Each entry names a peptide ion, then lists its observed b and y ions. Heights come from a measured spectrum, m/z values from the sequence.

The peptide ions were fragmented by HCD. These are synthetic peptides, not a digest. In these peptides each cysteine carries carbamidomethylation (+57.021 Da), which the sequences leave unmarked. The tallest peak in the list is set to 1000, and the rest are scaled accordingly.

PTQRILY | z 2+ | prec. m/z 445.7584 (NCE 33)
(182.081 230) y_1
(199.108 90) b_2
(242.137 160) b_4^2
(295.165 60) y_2
(298.679 150) b_5^2
(355.221 40) b_6^2
(483.267 160) b_4
(564.350 90) y_4
(596.352 140) b_5
(692.409 440) y_5
(709.436 100) b_6
(793.457 1000) y_6

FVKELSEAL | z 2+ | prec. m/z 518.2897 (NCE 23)
(132.102 880) y_1
(203.139 890) y_2
(247.144 390) b_2
(332.182 50) y_3
(352.703 20) b_6^2
(375.239 30) b_3
(417.224 380) b_7^2
(419.214 160) y_4
(452.742 730) b_8^2
(504.282 70) b_4
(532.298 20) y_5
(617.366 310) b_5
(661.340 40) y_6
(704.398 150) b_6
(789.435 930) y_7
(833.440 920) b_7
(888.504 110) y_8
(904.477 1000) b_8

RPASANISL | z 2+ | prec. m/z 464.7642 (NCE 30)
(132.102 190) y_1
(219.134 440) y_2
(254.161 10) b_2
(299.159 80) b_6^2
(325.198 10) b_3
(355.701 60) b_7^2
(399.217 100) b_8^2
(412.230 30) b_4
(483.267 80) b_5
(597.310 1000) b_6
(710.394 500) b_7
(797.426 190) b_8

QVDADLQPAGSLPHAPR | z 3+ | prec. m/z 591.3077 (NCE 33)
(175.119 40) y_1
(228.134 80) b_2
(240.638 50) y_4^2
(272.172 160) y_2
(289.164 190) y_5^2
(343.161 30) b_3
(343.209 150) y_3
(345.706 30) y_6^2
(414.198 30) b_4
(417.733 70) y_8^2
(453.251 90) y_9^2
(480.268 80) y_4
(501.778 650) y_10^2
(529.225 130) b_5
(577.320 970) y_5
(642.309 80) b_6
(690.405 110) y_6
(770.368 70) b_7
(777.437 90) y_7
(834.458 480) y_8
(905.495 270) y_9
(1002.548 1000) y_10
(1130.607 30) y_11

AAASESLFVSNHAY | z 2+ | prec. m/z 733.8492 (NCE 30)
(143.081 840) b_2
(182.081 710) y_1
(214.119 420) b_3
(253.118 130) y_2
(301.151 320) b_4
(390.177 370) y_3
(430.193 90) b_5
(504.220 190) y_4
(517.225 120) b_6
(591.252 850) y_5
(630.309 70) b_7
(690.321 680) y_6
(777.378 90) b_8
(837.389 1000) y_7
(950.473 300) y_8
(1037.505 570) y_9
(1166.548 220) y_10
(1253.580 300) y_11
(1324.617 110) y_12

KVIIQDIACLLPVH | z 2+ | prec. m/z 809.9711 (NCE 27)
(156.077 533) y_1
(228.171 67) b_2
(255.145 22) y_2
(341.255 133) b_3
(352.198 1000) y_3
(454.339 111) b_4
(465.282 111) y_4
(577.834 44) b_10^2
(578.366 22) y_5
(582.397 44) b_5
(697.424 67) b_6
(738.397 89) y_6
(809.434 311) y_7
(881.545 67) b_8
(922.518 67) y_8
(1037.545 111) y_9
(1041.576 44) b_9
(1154.660 133) b_10
(1165.603 111) y_10
(1267.744 311) b_11
(1278.688 111) y_11
(1391.771 67) y_12
(1463.865 44) b_13

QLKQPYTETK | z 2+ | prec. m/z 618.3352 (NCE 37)
(147.113 240) y_1
(242.150 60) b_2
(248.160 450) y_2
(370.245 130) b_3
(377.203 80) y_3
(478.251 240) y_4
(498.303 20) b_4
(641.314 110) y_5
(738.367 1000) y_6
(866.425 60) y_7
(994.520 190) y_8

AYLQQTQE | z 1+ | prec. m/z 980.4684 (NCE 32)
(235.108 1000) b_2
(276.119 180) y_2
(348.192 630) b_3
(377.167 140) y_3
(476.250 370) b_4
(505.225 160) y_4
(604.309 230) b_5
(633.284 40) y_5
(705.357 120) b_6
(746.368 50) y_6

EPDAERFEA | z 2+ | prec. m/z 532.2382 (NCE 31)
(219.098 51) y_2
(366.166 76) y_3
(423.193 89) b_7^2
(467.717 367) y_8^2
(522.267 709) y_4
(651.310 899) y_5
(722.347 430) y_6
(837.374 1000) y_7

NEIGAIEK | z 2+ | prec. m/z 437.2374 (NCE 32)
(147.113 130) y_1
(244.093 350) b_2
(259.153 20) y_5^2
(276.155 260) y_2
(315.695 20) y_6^2
(357.177 60) b_3
(389.239 180) y_3
(460.277 100) y_4
(517.298 1000) y_5
(630.382 540) y_6
(759.425 60) y_7

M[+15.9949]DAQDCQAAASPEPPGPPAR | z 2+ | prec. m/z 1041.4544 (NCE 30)
(175.119 30) y_1
(263.070 190) b_2
(334.107 200) b_3
(440.262 140) y_4
(462.165 120) b_4
(577.192 120) b_5
(594.336 50) y_6
(691.389 1000) y_7
(737.223 30) b_6
(865.281 30) b_7
(917.484 680) y_9
(936.319 50) b_8
(1004.516 570) y_10
(1007.356 50) b_9
(1075.553 350) y_11
(1078.393 40) b_10
(1146.590 360) y_12
(1217.627 260) y_13
(1345.686 110) y_14
(1505.717 30) y_15
(1620.744 40) y_16

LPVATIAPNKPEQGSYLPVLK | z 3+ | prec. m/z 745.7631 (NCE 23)
(147.113 95) y_1
(211.144 286) b_2
(260.197 95) y_2
(310.213 238) b_3
(381.250 286) b_4
(456.318 143) y_4
(482.297 238) b_5
(595.381 190) b_6
(615.840 190) y_11^2
(616.356 143) b_12^2
(666.419 238) b_7
(680.385 48) b_13^2
(785.435 1000) y_14^2
(820.954 1000) y_15^2
(876.519 95) y_8
(877.514 476) b_9
(890.486 48) b_17^2
(928.020 524) y_17^2
(963.538 571) y_18^2
(1004.578 48) y_9
(1013.073 286) y_19^2
(1230.673 143) y_11
(1231.704 48) b_12

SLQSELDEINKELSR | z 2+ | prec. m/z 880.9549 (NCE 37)
(175.119 230) y_1
(201.123 450) b_2
(262.151 190) y_2
(329.182 240) b_3
(375.235 340) y_3
(416.214 90) b_4
(494.775 20) y_8^2
(504.278 300) y_4
(545.257 30) b_5
(552.288 30) y_9^2
(608.830 100) y_10^2
(632.373 230) y_5
(673.352 40) y_11^2
(716.868 100) y_12^2
(746.416 580) y_6
(780.897 70) y_13^2
(859.500 520) y_7
(902.410 20) b_8
(988.542 700) y_8
(1103.569 1000) y_9
(1216.653 790) y_10
(1345.696 400) y_11
(1432.728 920) y_12
(1560.786 90) y_13

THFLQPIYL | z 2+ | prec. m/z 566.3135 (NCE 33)
(132.102 80) y_1
(239.114 230) b_2
(295.165 490) y_2
(314.166 160) b_5^2
(362.692 100) b_6^2
(386.182 330) b_3
(499.266 270) b_4
(505.302 40) y_4
(627.325 1000) b_5
(724.378 90) b_6
(837.462 170) b_7
(1000.525 20) b_8